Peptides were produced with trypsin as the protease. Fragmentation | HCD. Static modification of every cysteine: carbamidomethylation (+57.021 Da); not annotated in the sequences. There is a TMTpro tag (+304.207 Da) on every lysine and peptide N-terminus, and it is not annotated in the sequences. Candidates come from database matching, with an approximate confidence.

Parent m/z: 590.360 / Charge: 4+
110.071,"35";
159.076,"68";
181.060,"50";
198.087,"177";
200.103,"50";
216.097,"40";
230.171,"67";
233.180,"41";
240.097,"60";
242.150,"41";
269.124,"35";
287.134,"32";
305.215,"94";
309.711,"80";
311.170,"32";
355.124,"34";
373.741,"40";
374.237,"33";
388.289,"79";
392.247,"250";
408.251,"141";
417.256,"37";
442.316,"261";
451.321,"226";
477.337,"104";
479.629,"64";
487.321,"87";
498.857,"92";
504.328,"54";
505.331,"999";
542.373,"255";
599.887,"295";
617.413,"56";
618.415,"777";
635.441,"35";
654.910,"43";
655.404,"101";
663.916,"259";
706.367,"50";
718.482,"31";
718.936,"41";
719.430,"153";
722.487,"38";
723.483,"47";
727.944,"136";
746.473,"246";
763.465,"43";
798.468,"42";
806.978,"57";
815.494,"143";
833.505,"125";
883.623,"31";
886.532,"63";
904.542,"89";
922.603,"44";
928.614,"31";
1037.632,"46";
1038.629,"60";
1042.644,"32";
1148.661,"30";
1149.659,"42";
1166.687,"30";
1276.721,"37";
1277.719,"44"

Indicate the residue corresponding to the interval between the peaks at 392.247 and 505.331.
With a residue mass of 113.084, leucine or isoleucine (L/I) matches the gap of 113.084.

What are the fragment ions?
* 451.321 = y1
* 883.623 = y2
* 442.316 = y2^2
* 498.857 = y3^2
* 542.373 = y4^2
* 599.887 = y5^2
* 663.916 = y6^2
* 727.944 = y7^2
* 763.465 = y8^2
* 806.978 = y9^2
* 392.247 = b1
* 505.331 = b2
* 618.415 = b3
* 746.473 = b4
* 833.505 = b5
* 904.542 = b6
* 654.910 = y6-H2O^2
* 655.404 = y6-NH3^2
* 718.936 = y7-H2O^2
* 719.430 = y7-NH3^2
* 798.468 = y9-NH3^2
* 487.321 = b2-H2O
* 815.494 = b5-H2O
* 886.532 = b6-H2O
* 477.337 = a2
* 718.482 = a4
* 159.076 = internal SA
* 198.087 = internal QS-H2O
* 200.103 = internal AQ
* 216.097 = internal QS
* 242.150 = internal IQ
* 269.124 = internal QSA-H2O
* 287.134 = internal QSA
* 305.215 = whole tag

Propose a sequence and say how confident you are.
SIIQSAQQDSIKK
Conf.: 99%
Could also be: none in contention

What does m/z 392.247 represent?
Ion b1 is the peak at m/z 392.247: the first residue (S), charge 1+.